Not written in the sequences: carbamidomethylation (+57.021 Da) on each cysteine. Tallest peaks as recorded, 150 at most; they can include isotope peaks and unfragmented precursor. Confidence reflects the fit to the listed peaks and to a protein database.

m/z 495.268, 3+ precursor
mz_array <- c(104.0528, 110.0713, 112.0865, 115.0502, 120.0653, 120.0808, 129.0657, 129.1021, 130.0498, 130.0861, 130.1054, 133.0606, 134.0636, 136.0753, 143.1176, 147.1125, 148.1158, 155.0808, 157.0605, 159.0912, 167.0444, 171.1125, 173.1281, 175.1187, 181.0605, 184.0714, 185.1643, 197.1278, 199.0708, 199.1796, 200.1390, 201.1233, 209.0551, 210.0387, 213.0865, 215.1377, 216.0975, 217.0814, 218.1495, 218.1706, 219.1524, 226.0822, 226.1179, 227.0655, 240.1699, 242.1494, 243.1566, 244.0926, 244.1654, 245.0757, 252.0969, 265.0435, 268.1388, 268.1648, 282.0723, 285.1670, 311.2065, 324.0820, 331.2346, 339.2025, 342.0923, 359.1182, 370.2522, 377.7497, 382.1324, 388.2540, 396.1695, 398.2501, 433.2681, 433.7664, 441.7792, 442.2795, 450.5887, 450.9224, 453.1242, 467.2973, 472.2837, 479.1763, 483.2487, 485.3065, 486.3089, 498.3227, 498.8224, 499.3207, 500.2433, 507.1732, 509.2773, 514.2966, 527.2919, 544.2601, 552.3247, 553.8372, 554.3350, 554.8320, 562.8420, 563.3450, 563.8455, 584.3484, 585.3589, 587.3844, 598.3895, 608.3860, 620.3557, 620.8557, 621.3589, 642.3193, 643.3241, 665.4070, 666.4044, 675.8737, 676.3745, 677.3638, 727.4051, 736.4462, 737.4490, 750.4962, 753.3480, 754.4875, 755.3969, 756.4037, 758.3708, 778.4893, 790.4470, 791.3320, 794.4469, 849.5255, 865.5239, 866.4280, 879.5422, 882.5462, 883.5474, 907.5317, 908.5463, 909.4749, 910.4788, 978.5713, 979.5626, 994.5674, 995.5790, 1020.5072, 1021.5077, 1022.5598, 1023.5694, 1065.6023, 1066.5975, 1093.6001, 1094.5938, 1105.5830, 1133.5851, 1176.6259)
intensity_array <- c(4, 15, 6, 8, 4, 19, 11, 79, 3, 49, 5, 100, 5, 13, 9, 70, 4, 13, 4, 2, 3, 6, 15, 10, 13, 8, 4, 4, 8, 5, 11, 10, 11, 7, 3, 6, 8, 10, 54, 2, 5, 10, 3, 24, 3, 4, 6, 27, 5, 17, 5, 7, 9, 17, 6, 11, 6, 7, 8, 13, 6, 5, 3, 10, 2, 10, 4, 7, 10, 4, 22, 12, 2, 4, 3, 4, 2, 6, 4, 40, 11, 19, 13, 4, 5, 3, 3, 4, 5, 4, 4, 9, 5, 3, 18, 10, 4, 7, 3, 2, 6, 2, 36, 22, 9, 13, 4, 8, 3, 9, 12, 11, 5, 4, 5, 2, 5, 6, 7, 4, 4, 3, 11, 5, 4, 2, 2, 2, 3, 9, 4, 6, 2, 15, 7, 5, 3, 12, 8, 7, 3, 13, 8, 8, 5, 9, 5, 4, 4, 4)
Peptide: DQDEIQRLPGLAK picked at isotope +1
Confidence: fairly confident, 90%
Modified residues: none
Chemical formula: C63H107N19O22
Share of listed intensity explained: 51%
Backbone bonds with an ion: 11 of 12
From protein: Lysosomal protective protein (CTSA, P10619)
Residues: 31-43
Protein's organism: Homo sapiens
Neutral mass: 1482.782 Da (M+1 peak)
Order not fixed by the main ion series: D1-Q2
Peak annotations: 147.1125 y1, 218.1495 y2, 331.2346 y3, 388.2540 y4, 485.3065 y5, 243.1566 y5++, 598.3895 y6, 754.4875 y7, 377.7497 y7++, 882.5462 y8, 441.7792 y8++, 498.3227 y9++, 562.8420 y10++, 620.3557 y11++, 244.0926 b2, 359.1182 b3, 129.1021 y1-H2O, 130.0861 y1-NH3, 200.1390 y2-H2O, 201.1233 y2-NH3, 865.5239 y8-NH3, 433.2681 y8-NH3++, 553.8372 y10-H2O++, 675.8737 y12-NH3++, 226.0822 b2-H2O, 227.0655 b2-NH3, 342.0923 b3-NH3, 216.0975 a2, 242.1494 int. GLA, 268.1648 int. LPG, 339.2025 int. PGLA, 398.2501 int. IQR, 527.2919 int. EIQR, 112.0865 imm. R-NH3, 130.1054 y1-H2O M+1, 148.1158 y1 M+1, 219.1524 y2 M+1, 433.7664 y8-NH3++ M+1, 442.2795 y8++ M+1, 486.3089 y5 M+1, 498.8224 y9++ M+1, 499.3207 y9++ M+2, 554.3350 y10-H2O++ M+1, 554.8320 y10-H2O++ M+2, 563.3450 y10++ M+1, 563.8455 y10++ M+2, 620.8557 y11++ M+1, 621.3589 y11++ M+2, 676.3745 y12-NH3++ M+1, 883.5474 y8 M+1

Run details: Organism: Homo sapiens. Conditions of this sample: clinical group: rheumatoid arthritis; material: CD8+ T cells; method: LC-MS/MS Q Exactive. MS2 fragmentation method: HCD.